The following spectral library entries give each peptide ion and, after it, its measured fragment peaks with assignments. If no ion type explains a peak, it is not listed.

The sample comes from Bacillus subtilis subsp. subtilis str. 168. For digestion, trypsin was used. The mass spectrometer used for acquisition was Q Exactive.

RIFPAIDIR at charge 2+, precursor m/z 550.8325
-----
112.087 | 2.1% imm. R-NH3
120.081 | 3.9% imm. F
157.109 | 4.2% y1-H2O
158.092 | 3.0% y1-NH3
175.120 | 16.1% y1
201.124 | 6.1% internal-ID-CO
229.118 | 2.1% internal-ID
253.167 | 2.8% b2-NH3
271.177 | 3.2% y2-NH3
288.203 | 100.0% y2
417.262 | 1.1% b3
585.349 | 2.1% b5
796.432 | 4.7% b7-NH3
813.462 | 52.5% b7
1100.660 | 16.8% precursor
-----
Confidence: 0.99